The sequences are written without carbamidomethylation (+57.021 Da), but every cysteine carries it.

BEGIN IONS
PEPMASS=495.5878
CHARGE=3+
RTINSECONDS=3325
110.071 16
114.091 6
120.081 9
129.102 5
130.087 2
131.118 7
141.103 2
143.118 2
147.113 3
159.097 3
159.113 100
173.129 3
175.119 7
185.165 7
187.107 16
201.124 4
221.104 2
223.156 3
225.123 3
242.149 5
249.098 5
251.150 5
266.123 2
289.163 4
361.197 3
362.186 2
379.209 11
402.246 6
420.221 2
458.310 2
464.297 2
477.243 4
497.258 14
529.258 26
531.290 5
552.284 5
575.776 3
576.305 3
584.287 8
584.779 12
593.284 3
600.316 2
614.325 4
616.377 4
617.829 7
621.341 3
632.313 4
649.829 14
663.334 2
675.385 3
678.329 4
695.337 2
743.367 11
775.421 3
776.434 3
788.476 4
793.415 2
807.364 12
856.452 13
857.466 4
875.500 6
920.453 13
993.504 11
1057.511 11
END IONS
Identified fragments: 110.07 -> immonium H, 159.11 -> a2, 175.12 -> y1, 187.11 -> b2, 223.16 -> internal HL-CO, 242.15 -> internal LQ, 251.15 -> internal HL, 266.12 -> internal QH, 289.16 -> y2, 379.21 -> internal LQH, 402.25 -> y3, 497.26 -> y8-CH4SO++, 529.26 -> y8++, 531.29 -> y4, 584.29 -> y9-H2O++, 584.78 -> y9-NH3++, 593.28 -> y9++, 614.33 -> y5-CH4SO, 617.83 -> y10-CH4SO++, 649.83 -> y10++, 678.33 -> y5, 743.37 -> y6-CH4SO, 807.36 -> y6, 856.45 -> y7-CH4SO, 920.45 -> y7, 1057.51 -> y8
Peptide call: SVLQHLEM[Oxidation]ELNR
Match confidence: very high, 99%
PTMs: oxidation on M8
Theoretical neutral mass: 1483.7453 Da
Precursor mass error: -2.5 ppm
Matched intensity: 70%
Observed mass: 1483.742 Da

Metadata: Species listed for the study: Homo sapiens and Mus musculus. Conditions of this sample: strain: C57BL/6; material: cerebellum; genotype: Sacs knockout; extract: whole tissue lysate (8 M urea); method: Orbitrap Exploris 480. Enzyme: trypsin. Fragmentation technique: HCD.